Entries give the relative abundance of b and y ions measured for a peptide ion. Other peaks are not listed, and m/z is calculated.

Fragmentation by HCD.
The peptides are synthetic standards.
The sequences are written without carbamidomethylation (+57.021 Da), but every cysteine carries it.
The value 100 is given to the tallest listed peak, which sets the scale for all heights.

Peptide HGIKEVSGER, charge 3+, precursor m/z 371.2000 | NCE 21
175.119[7] (y1)
195.088[9] (b2)
224.611[5] (y4^2)
283.158[24] (b5^2)
304.162[3] (y2)
308.172[14] (b3)
332.692[41] (b6^2)
361.183[26] (y3)
376.208[7] (b7^2)
402.714[5] (y7^2)
436.267[12] (b4)
448.215[100] (y4)
459.256[3] (y8^2)
469.241[3] (b9^2)
487.767[26] (y9^2)
547.283[38] (y5)
565.309[8] (b5)
664.378[2] (b6)
676.326[10] (y6)

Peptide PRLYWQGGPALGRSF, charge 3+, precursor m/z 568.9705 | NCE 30
166.086[100] (y1)
253.118[17] (y2)
254.161[12] (b2)
358.698[29] (b5^2)
374.211[87] (y7^2)
402.722[15] (y8^2)
422.727[25] (b6^2)
451.238[10] (b7^2)
466.241[76] (y4)
479.748[17] (b8^2)
530.309[34] (b4)
579.325[75] (y5)
650.362[46] (y6)
716.388[45] (b5)
747.415[88] (y7)
804.436[23] (y8)
844.446[35] (b6)
861.458[78] (y9)
901.468[26] (b7)
958.489[54] (b8)
1126.579[8] (b10)

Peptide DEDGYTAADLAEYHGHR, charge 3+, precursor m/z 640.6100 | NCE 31
175.119[23] (y1)
245.077[82] (b2)
253.633[3] (y4^2)
312.178[10] (y2)
335.164[4] (y5^2)
360.104[25] (b3)
369.199[42] (y3)
399.686[3] (y6^2)
417.125[18] (b4)
435.204[13] (y7^2)
491.746[29] (y8^2)
506.258[41] (y4)
549.260[24] (y9^2)
580.189[2] (b5)
584.778[54] (y10^2)
620.297[65] (y11^2)
669.322[46] (y5)
670.821[100] (y12^2)
752.352[20] (y13^2)
780.863[29] (y14^2)
798.364[53] (y6)
838.377[44] (y15^2)
869.401[77] (y7)
982.485[40] (y8)
1097.512[41] (y9)
1168.549[40] (y10)
1239.587[21] (y11)
1340.634[10] (y12)

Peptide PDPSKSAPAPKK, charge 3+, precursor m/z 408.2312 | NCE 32
147.113[26] (y1)
186.634[1] (y3^2)
213.087[81] (b2)
263.137[1] (b5^2)
270.679[37] (y5^2)
275.208[11] (y2)
306.197[2] (y6^2)
306.653[4] (b6^2)
310.140[3] (b3)
342.172[8] (b7^2)
349.713[1] (y7^2)
372.261[100] (y3)
390.698[1] (b8^2)
397.172[7] (b4)
413.761[8] (y8^2)
426.217[2] (b9^2)
443.298[21] (y4)
457.277[11] (y9^2)
505.803[68] (y10^2)
525.267[5] (b5)
540.350[74] (y5)
563.317[11] (y11^2)
611.388[18] (y6)
612.299[2] (b6)
683.336[5] (b7)
698.420[43] (y7)
826.515[14] (y8)
851.426[2] (b9)
913.547[18] (y9)

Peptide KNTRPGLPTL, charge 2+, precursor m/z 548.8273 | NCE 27
132.102[6] (y1)
233.150[7] (y2)
243.145[3] (b2)
330.202[70] (y3)
344.193[2] (b3)
384.230[7] (b7^2)
432.756[27] (b8^2)
443.286[1] (y4)
483.280[55] (b9^2)
500.294[21] (b4)
597.361[18] (y6)
654.368[4] (b6)
753.462[5] (y7)
767.452[100] (b7)
854.509[28] (y8)
965.553[5] (b9)
968.552[79] (y9)

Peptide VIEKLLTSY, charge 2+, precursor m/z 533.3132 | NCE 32
182.081[100] (y1)
213.160[33] (b2)
269.113[53] (y2)
342.202[5] (b3)
370.161[8] (y3)
470.297[6] (b4)
483.245[4] (y4)
483.779[2] (y8^2)
583.381[17] (b5)
596.329[4] (y5)
696.465[10] (b6)
724.424[15] (y6)
797.513[8] (b7)
853.467[67] (y7)
884.545[5] (b8)
966.551[14] (y8)

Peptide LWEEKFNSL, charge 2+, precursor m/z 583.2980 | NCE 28
132.102[13] (y1)
219.134[14] (y2)
300.171[43] (b2)
429.213[4] (b3)
480.245[3] (y4)
526.756[8] (y8^2)
608.340[13] (y5)
686.351[2] (b5)
737.383[22] (y6)
866.425[100] (y7)
947.462[6] (b7)
1034.494[9] (b8)
1052.505[21] (y8)

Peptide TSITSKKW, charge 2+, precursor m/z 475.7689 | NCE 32
189.087[52] (b2)
205.097[19] (y1)
302.171[8] (b3)
325.187[10] (y5^2)
333.192[49] (y2)
381.729[18] (y6^2)
403.219[5] (b4)
425.245[19] (y7^2)
461.287[12] (y3)
548.319[30] (y4)
618.346[3] (b6)
649.367[100] (y5)
746.441[7] (b7)
762.451[34] (y6)
849.483[14] (y7)

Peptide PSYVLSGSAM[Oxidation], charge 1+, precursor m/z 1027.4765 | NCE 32
166.053[23] (y1)
185.092[21] (b2)
237.090[20] (y2)
324.122[7] (y3)
348.155[100] (b3)
381.144[9] (y4)
447.224[96] (b4)
468.176[24] (y5)
560.308[32] (b5)
581.260[26] (y6)
647.340[15] (b6)
680.328[4] (y7)
704.361[7] (b7)
791.393[9] (b8)
862.430[6] (b9)

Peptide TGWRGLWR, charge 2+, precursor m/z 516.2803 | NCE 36
159.076[22] (b2)
175.119[100] (y1)
344.206[4] (y5^2)
361.198[17] (y2)
429.224[5] (b7^2)
437.246[9] (y6^2)
465.756[12] (y7^2)
474.282[10] (y3)
501.257[10] (b4)
531.304[81] (y4)
558.278[5] (b5)
671.362[64] (b6)
857.442[54] (b7)

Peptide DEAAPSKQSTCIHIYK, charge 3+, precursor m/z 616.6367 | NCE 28
147.113[11] (y1)
245.077[100] (b2)
280.663[2] (y4^2)
310.176[21] (y2)
316.114[86] (b3)
387.151[16] (b4)
417.221[1] (y6^2)
423.260[7] (y3)
467.744[1] (y7^2)
511.260[2] (y8^2)
560.319[11] (y4)
639.337[8] (y10^2)
673.403[4] (y5)
682.853[6] (y11^2)
699.331[1] (b7)
731.380[92] (y12^2)
766.898[25] (y13^2)
802.417[27] (y14^2)
833.434[6] (y6)
934.482[4] (y7)
1021.514[8] (y8)
1149.572[4] (y9)

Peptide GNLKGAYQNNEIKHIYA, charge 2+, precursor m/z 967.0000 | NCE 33
172.072[100] (b2)
253.118[7] (y2)
285.156[45] (b3)
470.272[25] (b5)
503.261[44] (y4)
541.309[34] (b6)
631.356[30] (y5)
704.373[18] (b7)
744.440[9] (y6)
784.402[16] (b14^2)
832.431[22] (b8)
840.944[48] (b15^2)
922.476[16] (b16^2)
1101.569[9] (y9)
1189.560[11] (b11)
1229.627[10] (y10)
1302.644[17] (b12)
1392.691[12] (y11)
1430.739[14] (b13)
1463.728[9] (y12)
1520.749[33] (y13)
1648.844[7] (y14)

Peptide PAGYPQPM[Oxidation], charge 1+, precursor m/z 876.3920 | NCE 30
166.053[2] (y1)
169.097[2] (b2)
226.119[26] (b3)
263.106[100] (y2)
389.182[20] (b4)
486.235[7] (b5)
488.217[34] (y4)
614.293[21] (b6)
651.281[2] (y5)
711.346[2] (b7)

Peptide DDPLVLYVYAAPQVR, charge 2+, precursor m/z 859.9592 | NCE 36
175.119[30] (y1)
231.061[6] (b2)
274.187[5] (y2)
328.114[100] (b3)
402.246[1] (y3)
441.198[79] (b4)
499.299[73] (y4)
540.266[54] (b5)
570.336[44] (y5)
641.373[44] (y6)
653.350[22] (b6)
804.436[82] (y7)
816.414[9] (b7)
903.505[68] (y8)
915.482[1] (b8)
1066.568[90] (y9)
1179.652[85] (y10)
1278.720[18] (y11)